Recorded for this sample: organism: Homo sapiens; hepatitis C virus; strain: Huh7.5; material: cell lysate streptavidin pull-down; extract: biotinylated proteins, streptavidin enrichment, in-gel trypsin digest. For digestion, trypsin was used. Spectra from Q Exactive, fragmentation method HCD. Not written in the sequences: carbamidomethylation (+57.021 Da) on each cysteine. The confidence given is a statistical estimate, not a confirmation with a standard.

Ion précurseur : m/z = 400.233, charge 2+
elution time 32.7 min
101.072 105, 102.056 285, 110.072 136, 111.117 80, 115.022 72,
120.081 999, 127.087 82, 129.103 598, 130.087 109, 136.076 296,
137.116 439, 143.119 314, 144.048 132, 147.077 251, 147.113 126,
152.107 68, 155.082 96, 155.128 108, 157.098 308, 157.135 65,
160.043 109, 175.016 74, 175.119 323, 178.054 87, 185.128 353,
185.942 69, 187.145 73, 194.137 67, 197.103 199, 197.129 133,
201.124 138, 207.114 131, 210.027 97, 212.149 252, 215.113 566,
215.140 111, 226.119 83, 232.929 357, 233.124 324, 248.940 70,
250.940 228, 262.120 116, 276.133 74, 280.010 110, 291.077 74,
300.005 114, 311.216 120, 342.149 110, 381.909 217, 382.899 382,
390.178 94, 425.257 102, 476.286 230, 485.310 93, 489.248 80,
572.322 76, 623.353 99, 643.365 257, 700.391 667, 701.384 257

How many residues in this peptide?
The peptide has 8 residues.

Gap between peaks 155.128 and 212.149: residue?
A residue mass of 57.021, that of glycine (G), matches the observed gap of 57.021.

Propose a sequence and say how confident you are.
{"VGAFNVGK[+8.0142]": "very strong, 99%"}

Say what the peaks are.
120.08 → imm F
129.10 → a2
137.12 → y1-H2O
155.13 → y1
157.10 → b2
194.14 → y2-H2O
212.15 → y2
276.13 → internal GAF
311.22 → y3
390.18 → internal GAFN
425.26 → y4
489.25 → b5
572.32 → y5
643.37 → y6
700.39 → y7

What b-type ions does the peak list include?
b2 and b5.